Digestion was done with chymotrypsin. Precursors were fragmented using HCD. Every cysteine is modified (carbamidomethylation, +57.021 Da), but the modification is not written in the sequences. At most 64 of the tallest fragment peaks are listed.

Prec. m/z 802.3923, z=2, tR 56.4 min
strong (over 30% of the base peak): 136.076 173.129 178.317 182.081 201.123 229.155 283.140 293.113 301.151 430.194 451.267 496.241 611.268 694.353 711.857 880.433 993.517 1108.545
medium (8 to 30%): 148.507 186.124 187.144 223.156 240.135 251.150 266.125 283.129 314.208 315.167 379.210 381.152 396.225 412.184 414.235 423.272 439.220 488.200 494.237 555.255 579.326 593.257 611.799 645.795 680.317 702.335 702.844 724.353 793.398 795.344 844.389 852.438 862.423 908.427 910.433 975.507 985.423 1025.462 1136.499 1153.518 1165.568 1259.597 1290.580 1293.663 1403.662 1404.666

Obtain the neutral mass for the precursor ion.
1602.770 Da = 2 × (m/z − 1.00728).

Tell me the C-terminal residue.
Y, tyrosine.

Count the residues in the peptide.
Its length is 13 residues.

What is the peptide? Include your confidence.
TVLHQDWLN[Deamidated]GKEY (0.99)

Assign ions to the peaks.
182.08 [y1] | 439.22 [y3] | 496.24 [y4] | 611.27 [y5] | 724.35 [y6] | 910.43 [y7] | 1025.46 [y8] | 1153.52 [y9] | 1290.58 [y10] | 645.80 [y10^2+] | 1403.66 [y11] | 702.34 [y11^2+] | 201.12 [b2] | 314.21 [b3] | 451.27 [b4] | 579.33 [b5] | 694.35 [b6] | 880.43 [b7] | 993.52 [b8] | 1108.55 [b9] | 1165.57 [b10] | 1293.66 [b11] | 711.86 [b12^2+] | 293.11 [y2-H2O] | 593.26 [y5-H2O] | 1136.50 [y9-NH3] | 862.42 [b7-H2O] | 975.51 [b8-H2O] | 702.84 [b12-H2O^2+] | 173.13 [a2] | 423.27 [a4] | 852.44 [a7] | 186.12 [internal-GK] | 223.16 [internal-LH-CO] | 251.15 [internal-LH] | 266.13 [internal-HQ] | 301.15 [internal-N[Deamidated]GK] | 315.17 [internal-GKE] | 379.21 [internal-LHQ] | 381.15 [internal-HQD] | 414.24 [internal-LN[Deamidated]GK] | 430.19 [internal-N[Deamidated]GKE] | 494.24 [internal-LHQD] | 136.08 [imm. Y] | 1404.67 [y11 isotope]

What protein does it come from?
Immunoglobulin gamma-1 heavy chain (P0DOX5), residues 309 to 321 (other genes whose proteins hold it: 3).

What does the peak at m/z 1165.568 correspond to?
m/z 1165.568 is due to b10, that is, the first 10 residues (TVLHQDWLNG), charge 1+.

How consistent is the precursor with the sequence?
The mass error is +1.4 ppm, as the calculated m/z is 802.3912.

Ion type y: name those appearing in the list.
y1, y3, y4, y5, y6, y7, y8, y9, y10 and y11.